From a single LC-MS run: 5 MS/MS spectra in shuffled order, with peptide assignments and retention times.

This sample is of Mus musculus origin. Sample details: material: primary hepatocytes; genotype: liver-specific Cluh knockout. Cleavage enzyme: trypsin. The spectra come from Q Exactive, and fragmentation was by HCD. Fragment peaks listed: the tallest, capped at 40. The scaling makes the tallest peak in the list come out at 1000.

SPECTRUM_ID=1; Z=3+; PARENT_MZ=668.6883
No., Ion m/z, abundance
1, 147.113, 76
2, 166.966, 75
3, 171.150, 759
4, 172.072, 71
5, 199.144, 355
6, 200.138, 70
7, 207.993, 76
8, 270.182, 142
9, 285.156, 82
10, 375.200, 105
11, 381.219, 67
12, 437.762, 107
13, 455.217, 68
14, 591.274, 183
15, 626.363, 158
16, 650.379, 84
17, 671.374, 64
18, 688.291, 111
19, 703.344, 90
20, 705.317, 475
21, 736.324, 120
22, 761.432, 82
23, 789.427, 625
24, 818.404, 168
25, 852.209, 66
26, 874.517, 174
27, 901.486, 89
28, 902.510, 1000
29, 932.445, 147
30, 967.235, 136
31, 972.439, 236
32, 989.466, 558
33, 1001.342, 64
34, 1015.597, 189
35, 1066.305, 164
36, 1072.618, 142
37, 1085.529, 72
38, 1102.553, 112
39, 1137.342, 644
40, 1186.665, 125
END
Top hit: NLRELYLIGNLNSENNK - 0.99
Matched peaks:
- y1 +K, 147.113
- y3 +NN, 375.200
- y5 +SE, 591.274
- y6 +N, 705.317
- y7 +L, 818.404
- y8 +N, 932.445
- y9 +G, 989.466
- y10 +I, 1102.553
- b5, 626.363
- b6 +Y, 789.427
- b7 +L, 902.510
- b8 +I, 1015.597
- b9 +G, 1072.618
- b10 +N, 1186.665
- b11++ +L, 650.379
- y6-NH3, 688.291
- y9-NH3, 972.439
- y10-NH3, 1085.529
- a2, 200.138
- a6, 761.432
- a7, 874.517
- int(GN), 172.072
- int(IGN), 285.156
RT (min): 135.2

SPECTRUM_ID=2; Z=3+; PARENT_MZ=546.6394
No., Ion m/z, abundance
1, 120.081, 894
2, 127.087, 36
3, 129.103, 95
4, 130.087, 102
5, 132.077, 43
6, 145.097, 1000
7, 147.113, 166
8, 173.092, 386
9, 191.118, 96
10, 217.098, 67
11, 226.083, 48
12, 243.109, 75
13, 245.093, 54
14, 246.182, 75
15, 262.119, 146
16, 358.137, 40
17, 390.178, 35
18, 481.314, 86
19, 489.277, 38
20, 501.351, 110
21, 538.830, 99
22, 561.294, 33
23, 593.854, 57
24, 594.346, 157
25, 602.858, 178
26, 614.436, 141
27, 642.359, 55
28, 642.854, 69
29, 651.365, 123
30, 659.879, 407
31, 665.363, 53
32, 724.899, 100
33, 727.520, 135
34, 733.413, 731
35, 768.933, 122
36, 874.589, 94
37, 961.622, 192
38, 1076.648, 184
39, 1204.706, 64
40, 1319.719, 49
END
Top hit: TAFNQDSFLLRVVK - 0.99
Matched peaks:
- y1 +K, 147.113
- y2 +V, 246.182
- y4 +RV, 501.351
- y5 +L, 614.436
- y6 +L, 727.520
- y7 +F, 874.589
- y8 +S, 961.622
- y8++, 481.314
- y9 +D, 1076.648
- y9++, 538.830
- y10 +Q, 1204.706
- y10++, 602.858
- y11++ +N, 659.879
- y12++ +F, 733.413
- y12+++, 489.277
- y13++ +A, 768.933
- b2 +TA, 173.092
- y1-H2O, 129.103
- y1-NH3, 130.087
- y10-H2O++, 593.854
- y10-NH3++, 594.346
- y11-NH3++, 651.365
- y12-NH3++, 724.899
- a2, 145.097
- int(NQ), 243.109
- int(FN), 262.119
- int(NQD), 358.137
- int(FNQ), 390.178
- immonium F, 120.081
RT (min): 146.7

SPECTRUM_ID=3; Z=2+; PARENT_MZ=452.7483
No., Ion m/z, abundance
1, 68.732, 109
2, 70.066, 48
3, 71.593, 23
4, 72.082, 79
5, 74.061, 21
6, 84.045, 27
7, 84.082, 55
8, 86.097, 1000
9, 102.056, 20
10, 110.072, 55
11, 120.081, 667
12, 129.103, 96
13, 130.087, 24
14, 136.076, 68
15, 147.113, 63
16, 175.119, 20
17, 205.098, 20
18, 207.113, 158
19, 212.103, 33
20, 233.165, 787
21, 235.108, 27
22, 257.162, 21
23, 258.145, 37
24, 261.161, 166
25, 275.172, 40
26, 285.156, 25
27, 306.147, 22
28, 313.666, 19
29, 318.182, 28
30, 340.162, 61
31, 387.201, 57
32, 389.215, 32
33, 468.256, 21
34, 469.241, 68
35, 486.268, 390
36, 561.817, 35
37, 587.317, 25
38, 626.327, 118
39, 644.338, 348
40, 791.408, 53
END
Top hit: LFGTPNQK - 0.99
Matched peaks:
- y1 +K, 147.113
- y2 +Q, 275.172
- y3 +N, 389.215
- y4 +P, 486.268
- y5 +T, 587.317
- y6 +G, 644.338
- y7 +F, 791.408
- b2 +LF, 261.161
- b3 +G, 318.182
- y1-H2O, 129.103
- y1-NH3, 130.087
- y2-H2O, 257.162
- y2-NH3, 258.145
- y4-H2O, 468.256
- y4-NH3, 469.241
- y5-H2O++, 285.156
- y6-H2O, 626.327
- y6-H2O++, 313.666
- y7-H2O++, 387.201
- a2, 233.165
- int(FG), 205.098
- int(PN), 212.103
- int(FGT), 306.147
- int(PNQ), 340.162
- immonium P, 70.066
- immonium T, 74.061
- immonium Q-NH3, 84.045
- immonium K-NH3, 84.082
- immonium L/I, 86.097
- immonium F, 120.081
RT (min): 49.5

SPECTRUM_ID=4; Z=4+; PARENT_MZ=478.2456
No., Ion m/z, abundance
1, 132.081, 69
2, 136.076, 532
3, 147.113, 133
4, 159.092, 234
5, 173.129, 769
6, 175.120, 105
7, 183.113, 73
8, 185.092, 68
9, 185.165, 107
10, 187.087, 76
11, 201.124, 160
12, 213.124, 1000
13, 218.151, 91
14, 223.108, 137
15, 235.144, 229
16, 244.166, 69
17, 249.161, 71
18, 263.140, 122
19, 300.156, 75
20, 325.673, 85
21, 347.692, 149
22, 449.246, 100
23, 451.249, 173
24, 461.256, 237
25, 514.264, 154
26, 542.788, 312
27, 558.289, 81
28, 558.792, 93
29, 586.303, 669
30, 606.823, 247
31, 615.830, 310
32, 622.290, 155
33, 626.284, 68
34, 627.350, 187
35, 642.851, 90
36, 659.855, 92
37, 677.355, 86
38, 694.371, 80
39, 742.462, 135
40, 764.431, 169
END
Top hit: YVFTDISYNIPHRER - 0.99
Matched peaks:
- y1 +R, 175.120
- y5, 694.371
- y5++, 347.692
- y7++ +NI, 461.256
- y8++ +Y, 542.788
- y9++ +S, 586.303
- y10++ +I, 642.851
- b2 +YV, 263.140
- b5 +FTD, 626.284
- y5-NH3, 677.355
- a2, 235.144
- immonium Y, 136.076
RT (min): 112.8

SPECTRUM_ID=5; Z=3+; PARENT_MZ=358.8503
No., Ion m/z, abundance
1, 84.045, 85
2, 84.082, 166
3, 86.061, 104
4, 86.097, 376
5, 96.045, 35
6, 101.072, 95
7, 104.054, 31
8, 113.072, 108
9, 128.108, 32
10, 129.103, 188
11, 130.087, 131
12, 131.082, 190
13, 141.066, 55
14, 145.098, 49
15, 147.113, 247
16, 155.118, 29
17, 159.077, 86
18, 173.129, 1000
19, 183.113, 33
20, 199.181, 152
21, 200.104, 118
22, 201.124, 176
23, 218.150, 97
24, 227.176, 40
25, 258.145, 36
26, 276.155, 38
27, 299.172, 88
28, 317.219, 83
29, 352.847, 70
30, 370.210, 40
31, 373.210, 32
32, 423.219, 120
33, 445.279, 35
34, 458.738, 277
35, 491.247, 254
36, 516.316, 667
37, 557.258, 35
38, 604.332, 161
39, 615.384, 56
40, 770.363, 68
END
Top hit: GTANARMPEK - 0.99
Matched peaks:
- y1 +K, 147.113
- y2 +E, 276.155
- y3 +P, 373.210
- y7++, 423.219
- y8++ +A, 458.738
- b2 +GT, 159.077
- y1-H2O, 129.103
- y1-NH3, 130.087
- y2-H2O, 258.145
- b2-H2O, 141.066
- a2, 131.082
- precursor-H2O+++, 352.847
- immonium E-H2O, 84.045
- immonium K-NH3, 84.082
- immonium M, 104.054
RT (min): 16.5